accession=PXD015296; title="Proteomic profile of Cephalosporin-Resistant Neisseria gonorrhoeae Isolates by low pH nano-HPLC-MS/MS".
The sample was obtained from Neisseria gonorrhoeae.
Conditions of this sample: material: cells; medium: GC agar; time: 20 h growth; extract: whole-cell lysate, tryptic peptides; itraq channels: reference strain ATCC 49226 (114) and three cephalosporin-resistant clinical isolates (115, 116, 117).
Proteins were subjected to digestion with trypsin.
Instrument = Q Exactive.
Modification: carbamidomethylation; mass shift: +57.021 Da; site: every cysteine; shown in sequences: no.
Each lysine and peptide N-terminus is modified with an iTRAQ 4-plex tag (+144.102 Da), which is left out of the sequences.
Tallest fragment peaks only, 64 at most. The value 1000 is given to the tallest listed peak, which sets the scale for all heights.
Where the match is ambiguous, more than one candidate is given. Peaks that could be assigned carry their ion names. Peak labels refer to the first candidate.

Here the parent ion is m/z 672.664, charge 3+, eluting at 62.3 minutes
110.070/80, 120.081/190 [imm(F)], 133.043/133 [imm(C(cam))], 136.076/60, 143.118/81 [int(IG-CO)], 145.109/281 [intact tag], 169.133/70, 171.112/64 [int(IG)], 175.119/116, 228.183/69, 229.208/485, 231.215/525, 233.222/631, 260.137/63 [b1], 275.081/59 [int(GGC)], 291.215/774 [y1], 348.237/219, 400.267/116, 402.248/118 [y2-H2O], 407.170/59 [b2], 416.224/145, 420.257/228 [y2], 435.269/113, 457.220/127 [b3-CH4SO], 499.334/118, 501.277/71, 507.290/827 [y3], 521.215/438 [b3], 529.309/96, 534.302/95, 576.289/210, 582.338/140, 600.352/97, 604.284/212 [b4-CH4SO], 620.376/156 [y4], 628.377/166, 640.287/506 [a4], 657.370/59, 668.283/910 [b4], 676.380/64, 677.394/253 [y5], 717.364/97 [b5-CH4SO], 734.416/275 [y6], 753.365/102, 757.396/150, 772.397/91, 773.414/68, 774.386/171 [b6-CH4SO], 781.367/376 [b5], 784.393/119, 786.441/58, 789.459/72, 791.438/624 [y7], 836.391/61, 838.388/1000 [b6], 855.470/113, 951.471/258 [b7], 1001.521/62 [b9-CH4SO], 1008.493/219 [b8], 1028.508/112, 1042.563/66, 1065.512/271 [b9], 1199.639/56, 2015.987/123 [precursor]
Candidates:
  DM[Oxidation]NFIGLGGCGGGLSEK, 0.99
PTMs: oxidation on M2
Elemental formula: C79[13C]6H138N22[15N]2O28S2
Intensity explained: 65%
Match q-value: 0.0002